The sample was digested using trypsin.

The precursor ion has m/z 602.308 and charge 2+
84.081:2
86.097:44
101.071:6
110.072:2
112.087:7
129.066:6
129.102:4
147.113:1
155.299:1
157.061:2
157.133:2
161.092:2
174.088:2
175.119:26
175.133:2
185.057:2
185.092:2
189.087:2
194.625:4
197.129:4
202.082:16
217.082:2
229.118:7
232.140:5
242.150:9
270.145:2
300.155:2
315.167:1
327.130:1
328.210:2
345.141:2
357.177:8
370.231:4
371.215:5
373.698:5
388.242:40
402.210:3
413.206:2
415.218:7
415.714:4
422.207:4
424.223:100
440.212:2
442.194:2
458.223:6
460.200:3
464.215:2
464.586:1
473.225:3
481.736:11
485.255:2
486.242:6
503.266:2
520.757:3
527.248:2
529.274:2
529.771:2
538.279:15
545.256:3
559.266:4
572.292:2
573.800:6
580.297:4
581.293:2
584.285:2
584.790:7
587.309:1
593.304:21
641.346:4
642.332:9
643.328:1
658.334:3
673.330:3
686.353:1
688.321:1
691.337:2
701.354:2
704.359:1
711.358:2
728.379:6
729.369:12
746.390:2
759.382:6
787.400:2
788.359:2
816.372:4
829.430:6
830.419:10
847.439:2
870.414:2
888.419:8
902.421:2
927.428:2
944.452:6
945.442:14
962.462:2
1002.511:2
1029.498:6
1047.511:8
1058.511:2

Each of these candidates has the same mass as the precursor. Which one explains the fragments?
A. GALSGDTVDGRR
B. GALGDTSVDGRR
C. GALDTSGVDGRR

Choice C, GALDTSGVDGRR. Matches (b and y ions) = 12 for A, 12 for B and 19 for C.

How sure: 99%
Fragment assignments:
| m/z | ion |
|---|---|
| 175.119 | y1 |
| 388.242 | y3 |
| 503.266 | y4 |
| 746.390 | y7 |
| 373.698 | y7++ |
| 847.439 | y8 |
| 424.223 | y8++ |
| 962.462 | y9 |
| 481.736 | y9++ |
| 538.279 | y10++ |
| 573.800 | y11++ |
| 129.066 | b2 |
| 242.150 | b3 |
| 357.177 | b4 |
| 458.223 | b5 |
| 545.256 | b6 |
| 701.354 | b8 |
| 816.372 | b9 |
| 1029.498 | b11 |
| 370.231 | y3-H2O |
| 371.215 | y3-NH3 |
| 485.255 | y4-H2O |
| 486.242 | y4-NH3 |
| 641.346 | y6-H2O |
| 642.332 | y6-NH3 |
| 728.379 | y7-H2O |
| 729.369 | y7-NH3 |
| 829.430 | y8-H2O |
| 830.419 | y8-NH3 |
| 415.218 | y8-H2O++ |
| 944.452 | y9-H2O |
| 945.442 | y9-NH3 |
| 473.225 | y9-NH3++ |
| 529.274 | y10-H2O++ |
| 440.212 | b5-H2O |
| 527.248 | b6-H2O |
| 101.071 | a2 |
| 593.304 | precursor-H2O++ |
| 161.092 | internal TS-CO |
| 189.087 | internal TS |
| 217.082 | internal DT |
| 229.118 | internal LD |
| 300.155 | internal ALD |
| 86.097 | Imm-L/I |
| 112.087 | Imm-R-NH3 |
| 529.771 | y10-H2O++ isotope |